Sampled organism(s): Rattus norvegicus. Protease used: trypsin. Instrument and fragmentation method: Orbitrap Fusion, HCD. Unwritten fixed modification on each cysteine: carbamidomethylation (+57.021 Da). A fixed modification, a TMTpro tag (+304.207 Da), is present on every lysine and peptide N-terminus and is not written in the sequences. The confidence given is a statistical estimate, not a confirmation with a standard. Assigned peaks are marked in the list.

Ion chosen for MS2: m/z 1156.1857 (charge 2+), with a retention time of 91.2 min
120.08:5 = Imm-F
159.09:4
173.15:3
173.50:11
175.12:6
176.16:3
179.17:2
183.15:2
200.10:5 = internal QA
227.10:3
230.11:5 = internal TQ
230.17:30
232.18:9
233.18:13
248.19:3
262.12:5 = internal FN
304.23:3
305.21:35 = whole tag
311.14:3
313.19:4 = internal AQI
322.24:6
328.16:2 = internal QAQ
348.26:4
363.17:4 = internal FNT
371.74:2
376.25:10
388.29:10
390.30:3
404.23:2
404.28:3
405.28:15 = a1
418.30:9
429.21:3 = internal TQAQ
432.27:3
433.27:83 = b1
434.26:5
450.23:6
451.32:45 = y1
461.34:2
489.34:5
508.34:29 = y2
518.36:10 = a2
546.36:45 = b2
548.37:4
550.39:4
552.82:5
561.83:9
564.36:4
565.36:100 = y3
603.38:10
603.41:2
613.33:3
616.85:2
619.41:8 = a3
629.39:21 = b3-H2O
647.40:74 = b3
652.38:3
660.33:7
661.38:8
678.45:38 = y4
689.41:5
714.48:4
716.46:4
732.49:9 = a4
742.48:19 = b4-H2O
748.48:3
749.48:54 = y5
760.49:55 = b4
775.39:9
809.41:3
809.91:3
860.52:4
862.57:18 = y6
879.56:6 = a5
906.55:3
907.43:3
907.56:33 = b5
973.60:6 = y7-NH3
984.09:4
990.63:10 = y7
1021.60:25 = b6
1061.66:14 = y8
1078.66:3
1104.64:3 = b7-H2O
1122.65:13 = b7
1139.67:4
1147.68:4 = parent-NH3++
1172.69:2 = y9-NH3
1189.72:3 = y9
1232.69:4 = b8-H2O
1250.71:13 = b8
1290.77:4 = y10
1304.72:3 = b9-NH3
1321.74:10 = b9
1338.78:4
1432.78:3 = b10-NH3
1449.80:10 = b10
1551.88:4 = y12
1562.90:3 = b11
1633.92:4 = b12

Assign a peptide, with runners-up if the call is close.
QLTIFNTQAQIAIGGK
P(correct): 99%
Also possible: none

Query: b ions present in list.
b1, b2, b3, b4, b5, b6, b7, b8, b9, b10, b11 and b12.

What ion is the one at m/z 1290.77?
The identity of the m/z 1290.77 peak is y10: the last 10 residues (TQAQIAIGGK), charge 1+.